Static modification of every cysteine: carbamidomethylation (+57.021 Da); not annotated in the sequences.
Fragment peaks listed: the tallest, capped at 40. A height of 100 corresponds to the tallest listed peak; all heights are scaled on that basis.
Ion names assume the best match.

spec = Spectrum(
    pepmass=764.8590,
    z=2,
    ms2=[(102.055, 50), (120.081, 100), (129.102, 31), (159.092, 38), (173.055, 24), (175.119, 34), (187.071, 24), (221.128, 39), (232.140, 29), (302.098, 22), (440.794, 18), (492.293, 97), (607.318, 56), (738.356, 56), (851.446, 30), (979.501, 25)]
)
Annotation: 175.119: y1 +R, 232.140: y2 +G, 492.293: y4 +LF, 607.318: y5 +N(+0.98), 738.356: y6 +M, 851.446: y7 +L, 979.501: y8 +Q, 173.055: b2 +DG, 302.098: b3 +E, 187.071: internal-GE, 102.055: Imm-E, 120.081: Imm-F
Hits:
1) DGETFQLMN(+0.98)LFGR: firm
PTMs: deamidation on N9
Monoisotopic mass: 1527.7028 Da
Protein match: Alpha-2u globulin (Mup5, Q9JJI2)
Taxon: Rattus norvegicus
Residues the ladder does not order: D1-G2, T4-F5, L10-F11

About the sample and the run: The sample analysed here came from Rattus norvegicus. Experimental condition: method: nanoLC-MS/MS, data-dependent acquisition, label-free. Digest: trypsin.